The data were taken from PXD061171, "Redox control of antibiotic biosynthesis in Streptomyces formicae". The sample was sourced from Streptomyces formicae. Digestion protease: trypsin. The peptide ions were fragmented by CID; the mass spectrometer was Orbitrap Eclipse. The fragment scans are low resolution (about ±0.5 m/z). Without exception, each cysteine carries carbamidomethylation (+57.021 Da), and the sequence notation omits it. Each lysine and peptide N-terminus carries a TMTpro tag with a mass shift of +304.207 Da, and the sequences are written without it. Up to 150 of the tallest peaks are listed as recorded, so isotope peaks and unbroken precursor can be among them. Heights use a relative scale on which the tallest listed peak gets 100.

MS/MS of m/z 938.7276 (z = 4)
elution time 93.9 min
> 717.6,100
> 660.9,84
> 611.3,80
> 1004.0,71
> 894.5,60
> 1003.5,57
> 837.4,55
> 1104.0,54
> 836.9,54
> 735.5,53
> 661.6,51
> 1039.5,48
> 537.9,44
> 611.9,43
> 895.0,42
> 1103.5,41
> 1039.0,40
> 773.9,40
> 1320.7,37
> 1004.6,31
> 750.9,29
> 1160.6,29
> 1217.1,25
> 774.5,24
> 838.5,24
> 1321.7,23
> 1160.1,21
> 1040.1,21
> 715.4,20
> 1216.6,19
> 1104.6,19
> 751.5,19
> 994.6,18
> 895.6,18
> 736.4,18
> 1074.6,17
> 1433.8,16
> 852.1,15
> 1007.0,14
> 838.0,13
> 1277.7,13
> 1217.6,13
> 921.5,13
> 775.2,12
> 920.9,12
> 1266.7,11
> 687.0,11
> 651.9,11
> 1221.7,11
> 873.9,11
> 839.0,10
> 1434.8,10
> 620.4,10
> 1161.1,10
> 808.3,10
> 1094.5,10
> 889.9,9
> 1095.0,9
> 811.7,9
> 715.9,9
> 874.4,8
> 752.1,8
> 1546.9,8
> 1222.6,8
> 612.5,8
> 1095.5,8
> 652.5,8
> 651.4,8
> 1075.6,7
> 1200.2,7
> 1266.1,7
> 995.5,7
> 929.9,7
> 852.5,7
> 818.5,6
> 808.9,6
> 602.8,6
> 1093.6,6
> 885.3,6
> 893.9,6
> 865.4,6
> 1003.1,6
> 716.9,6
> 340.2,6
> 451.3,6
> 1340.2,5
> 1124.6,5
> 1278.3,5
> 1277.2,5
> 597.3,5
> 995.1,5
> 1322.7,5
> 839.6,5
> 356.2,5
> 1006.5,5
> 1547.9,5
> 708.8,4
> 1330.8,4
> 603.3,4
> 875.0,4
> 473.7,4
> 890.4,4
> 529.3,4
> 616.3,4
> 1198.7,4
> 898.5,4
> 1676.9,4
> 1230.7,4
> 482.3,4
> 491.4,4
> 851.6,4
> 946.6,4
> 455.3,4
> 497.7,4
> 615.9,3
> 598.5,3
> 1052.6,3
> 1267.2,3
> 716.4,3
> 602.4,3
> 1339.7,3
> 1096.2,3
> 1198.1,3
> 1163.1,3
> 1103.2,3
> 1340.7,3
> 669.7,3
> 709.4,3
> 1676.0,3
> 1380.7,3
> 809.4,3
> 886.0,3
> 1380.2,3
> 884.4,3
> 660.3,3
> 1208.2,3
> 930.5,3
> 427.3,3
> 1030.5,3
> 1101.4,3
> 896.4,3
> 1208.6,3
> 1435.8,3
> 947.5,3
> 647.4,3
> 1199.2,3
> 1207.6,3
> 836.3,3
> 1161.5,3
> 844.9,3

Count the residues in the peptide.
30 amino acid residues.

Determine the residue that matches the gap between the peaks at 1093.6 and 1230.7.
Observed difference: 137.1. Matching residue: histidine (H). Residue mass: 137.1.

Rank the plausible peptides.
1. SVEDPNQFVLLEAFADGDAGAAHVGSDHFK (near certain)

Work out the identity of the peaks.
m/z 894.5: y15^2
m/z 1003.5: y17^2
m/z 836.9: y14^2
m/z 735.5: y3 or b4
m/z 1103.5: y19^2
m/z 1039.0: y18^2
m/z 773.9: y20^3 or b11^2
m/z 1320.7: b9
m/z 750.9: y12^2
m/z 1160.6: y20^2
m/z 1321.7: b9 13C
m/z 715.4: y11^2
m/z 1216.6: y21^2
m/z 994.6: y6
m/z 1074.6: b7
m/z 1433.8: b10
m/z 687.0: y10^2
m/z 1221.7: b8
m/z 1434.8: b10 13C
m/z 620.4: b3
m/z 1094.5: y19-18^2
m/z 811.7: y21^3
m/z 1546.9: b11
m/z 1222.6: b8 13C
m/z 1093.6: y7
m/z 451.3: y1
m/z 1547.9: b11 13C
m/z 1230.7: y8
m/z 491.4: b2
m/z 946.6: b6
m/z 1676.0: b12
m/z 947.5: b6 13C